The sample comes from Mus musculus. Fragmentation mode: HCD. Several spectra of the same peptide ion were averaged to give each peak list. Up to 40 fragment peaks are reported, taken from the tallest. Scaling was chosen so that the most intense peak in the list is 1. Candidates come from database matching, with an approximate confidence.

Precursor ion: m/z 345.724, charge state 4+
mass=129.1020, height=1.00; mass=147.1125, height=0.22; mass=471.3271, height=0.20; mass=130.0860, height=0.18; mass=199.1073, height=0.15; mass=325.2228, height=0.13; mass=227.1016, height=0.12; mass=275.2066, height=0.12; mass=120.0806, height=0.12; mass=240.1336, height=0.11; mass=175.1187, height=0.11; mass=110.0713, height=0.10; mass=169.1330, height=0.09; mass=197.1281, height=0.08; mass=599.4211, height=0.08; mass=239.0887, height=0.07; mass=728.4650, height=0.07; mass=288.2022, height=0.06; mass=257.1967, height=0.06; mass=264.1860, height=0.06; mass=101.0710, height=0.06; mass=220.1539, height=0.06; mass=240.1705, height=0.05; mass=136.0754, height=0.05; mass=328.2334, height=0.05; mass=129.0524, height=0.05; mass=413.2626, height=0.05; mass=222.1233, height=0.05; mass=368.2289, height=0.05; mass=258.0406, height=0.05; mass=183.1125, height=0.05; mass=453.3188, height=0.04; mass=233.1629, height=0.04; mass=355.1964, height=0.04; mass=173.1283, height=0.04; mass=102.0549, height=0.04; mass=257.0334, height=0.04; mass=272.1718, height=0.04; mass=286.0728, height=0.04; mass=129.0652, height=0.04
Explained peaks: 101.0710 -> Q immonium, 102.0549 -> E immonium, 129.1020 -> b2 2+, 130.0860 -> y1-NH3, 147.1125 -> y1, 169.1330 -> internal-VP-CO, 197.1281 -> internal-VP, 199.1073 -> internal-PE-CO, 227.1016 -> internal-PE, 240.1705 -> b2-NH3, 257.1967 -> b2, 275.2066 -> y2, 325.2228 -> internal-KPV, 355.1964 -> internal-PEK, 368.2289 -> b3-NH3, 413.2626 -> y7 2+, 453.3188 -> y4-H2O, 471.3271 -> y4, 599.4211 -> y5, 728.4650 -> y6
Peptide candidates:
  KKQAVPEKPVKK (near certain)
Elemental formula: C63H114N18O16
Explained intensity: 70%
Backbone bonds with an ion: 7 of 11